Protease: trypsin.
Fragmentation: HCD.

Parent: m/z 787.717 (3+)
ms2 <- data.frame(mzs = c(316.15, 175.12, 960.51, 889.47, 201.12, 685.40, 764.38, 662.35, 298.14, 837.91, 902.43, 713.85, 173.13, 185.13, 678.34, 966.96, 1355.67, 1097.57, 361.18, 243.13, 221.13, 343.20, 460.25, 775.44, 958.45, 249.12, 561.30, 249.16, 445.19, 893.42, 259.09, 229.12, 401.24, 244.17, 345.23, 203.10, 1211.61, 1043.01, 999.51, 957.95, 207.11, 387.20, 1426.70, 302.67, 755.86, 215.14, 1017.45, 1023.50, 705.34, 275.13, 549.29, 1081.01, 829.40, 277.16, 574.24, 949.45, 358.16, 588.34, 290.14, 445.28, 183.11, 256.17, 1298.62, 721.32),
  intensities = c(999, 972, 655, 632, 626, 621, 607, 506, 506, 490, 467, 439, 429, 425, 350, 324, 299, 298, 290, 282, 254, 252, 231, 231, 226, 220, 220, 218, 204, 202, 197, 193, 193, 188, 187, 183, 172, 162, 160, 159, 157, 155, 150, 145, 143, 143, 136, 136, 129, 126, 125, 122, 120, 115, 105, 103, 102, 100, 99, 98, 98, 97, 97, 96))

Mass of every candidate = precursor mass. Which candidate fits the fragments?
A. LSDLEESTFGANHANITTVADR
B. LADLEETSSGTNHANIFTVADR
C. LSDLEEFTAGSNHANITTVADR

C.

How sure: confident, 99%
Assignments:
- 173.13: a2
- 175.12: y1
- 183.11: b2-H2O
- 201.12: b2
- 203.10: internal TT
- 215.14: internal IT
- 221.13: internal FT-CO
- 229.12: internal DL
- 243.13: internal LE
- 249.12: internal FT
- 259.09: internal EE
- 290.14: y2
- 298.14: b3-H2O
- 316.15: b3
- 358.16: internal DLE
- 361.18: y3
- 445.19: internal SDLE
- 460.25: y4
- 549.29: y10++
- 561.30: y5
- 662.35: y6
- 678.34: y13++
- 705.34: y14-NH3++
- 713.85: y14++
- 755.86: y15-NH3++
- 764.38: y15++
- 775.44: y7
- 829.40: y16-NH3++
- 837.91: y16++
- 889.47: y8
- 893.42: y17-H2O++
- 902.43: y17++
- 957.95: y18-H2O++
- 958.45: y18-NH3++
- 960.51: y9
- 966.96: y18++
- 1023.50: y19++
- 1081.01: y20++
- 1097.57: y10
- 1211.61: y11
- 1355.67: y13
- 1426.70: y14